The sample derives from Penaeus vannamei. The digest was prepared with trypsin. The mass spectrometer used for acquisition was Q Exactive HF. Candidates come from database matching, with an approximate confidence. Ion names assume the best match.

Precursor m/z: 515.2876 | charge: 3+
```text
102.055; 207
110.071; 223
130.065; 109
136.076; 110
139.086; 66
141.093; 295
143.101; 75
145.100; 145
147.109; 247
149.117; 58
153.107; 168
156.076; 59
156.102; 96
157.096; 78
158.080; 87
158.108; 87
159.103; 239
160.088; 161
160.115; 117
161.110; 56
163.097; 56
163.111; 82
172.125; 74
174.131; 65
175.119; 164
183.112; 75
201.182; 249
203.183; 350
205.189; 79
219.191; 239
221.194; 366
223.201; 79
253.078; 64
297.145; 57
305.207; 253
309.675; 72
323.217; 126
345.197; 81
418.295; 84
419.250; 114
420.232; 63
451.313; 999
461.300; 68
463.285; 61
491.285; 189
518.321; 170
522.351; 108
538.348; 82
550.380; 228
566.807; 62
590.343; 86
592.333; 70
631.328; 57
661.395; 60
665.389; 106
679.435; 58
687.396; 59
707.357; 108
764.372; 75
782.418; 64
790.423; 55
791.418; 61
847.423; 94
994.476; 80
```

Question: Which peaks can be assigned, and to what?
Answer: 451.313 -> y1 +K(+304.21), 550.380 -> y2 +V, 419.250 -> y5^2+ +GTE, 491.285 -> b1 +(+304.21)-W, 592.333 -> b2 +T, 707.357 -> b3 +D, 764.372 -> b4 +G, 994.476 -> b6 +TE, 847.423 -> b5-H2O, 102.055 -> imm E, 305.207 -> whole tag

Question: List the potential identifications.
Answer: (+304.21)-WTDGTEVK(+304.21) - firm, 99%

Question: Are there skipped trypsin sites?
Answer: Missed cleavages: none.

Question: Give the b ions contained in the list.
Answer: b1, b2, b3, b4 and b6.

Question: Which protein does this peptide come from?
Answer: C-type lectin (C7M84_004869, A0A3R7P632), residues 106 to 113; it is shared, with other genes numbering 1.